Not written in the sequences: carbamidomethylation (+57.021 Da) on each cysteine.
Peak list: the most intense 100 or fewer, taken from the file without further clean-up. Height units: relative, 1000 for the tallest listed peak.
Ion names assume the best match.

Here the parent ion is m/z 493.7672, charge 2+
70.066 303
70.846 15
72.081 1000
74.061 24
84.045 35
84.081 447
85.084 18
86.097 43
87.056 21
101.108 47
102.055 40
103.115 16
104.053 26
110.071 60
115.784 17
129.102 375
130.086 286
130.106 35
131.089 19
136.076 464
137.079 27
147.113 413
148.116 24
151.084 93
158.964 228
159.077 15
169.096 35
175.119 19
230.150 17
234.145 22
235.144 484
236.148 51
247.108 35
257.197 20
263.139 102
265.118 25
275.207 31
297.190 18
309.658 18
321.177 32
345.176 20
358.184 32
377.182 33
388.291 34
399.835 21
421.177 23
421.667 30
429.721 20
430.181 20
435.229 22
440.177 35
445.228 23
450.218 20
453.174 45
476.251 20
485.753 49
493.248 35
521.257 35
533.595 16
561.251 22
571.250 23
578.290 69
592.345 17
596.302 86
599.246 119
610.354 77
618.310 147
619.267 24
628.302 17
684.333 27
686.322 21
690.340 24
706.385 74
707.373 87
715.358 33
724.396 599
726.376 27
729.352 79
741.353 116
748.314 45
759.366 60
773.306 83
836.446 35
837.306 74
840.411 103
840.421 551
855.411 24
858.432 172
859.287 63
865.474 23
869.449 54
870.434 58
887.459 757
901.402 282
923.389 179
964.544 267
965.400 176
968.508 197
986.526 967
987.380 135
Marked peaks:
- 72.081: imm. V
- 84.081: imm. K-NH3
- 85.084: imm. K-NH3 M+1
- 86.097: imm. L/I
- 87.056: imm. N
- 101.108: imm. K
- 129.102: y1-H2O
- 130.086: y1-NH3
- 130.106: y1-H2O M+1
- 131.089: y1-NH3 M+1
- 136.076: imm. Y
- 137.079: imm. Y M+1
- 147.113: y1
- 148.116: y1 M+1
- 235.144: a2
- 236.148: a2 M+1
- 257.197: y2-H2O
- 263.139: b2
- 275.207: y2
- 377.182: b3
- 388.291: y3
- 435.229: y7-H2O++
- 571.250: a5
- 592.345: y5-H2O
- 599.246: b5
- 610.354: y5
- 706.385: y6-H2O
- 707.373: y6-NH3
- 724.396: y6
- 840.421: b7
- 869.449: y7-H2O
- 870.434: y7-NH3
- 887.459: y7
- 986.526: prec
What it could be: {"VYNAELKK with a sodium ion in place of a proton (+21.982 Da) (unlocalised)": "90%"}
From protein: ABC uptake transporter, substrate-binding protein (NVIE_024150, A0A060HND3) | Protein positions: 287-294 | Taxon: Nitrososphaera viennensis | Neutral mass: 985.520 Da

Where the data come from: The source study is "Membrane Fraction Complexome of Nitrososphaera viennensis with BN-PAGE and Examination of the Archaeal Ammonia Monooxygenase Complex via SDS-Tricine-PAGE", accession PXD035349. Sample origin: Nitrososphaera viennensis EN76. The protease here was trypsin. The instrument in this experiment was Q Exactive HF. Processing: isotope clusters collapsed and converted to charge 1; other peaks left as measured.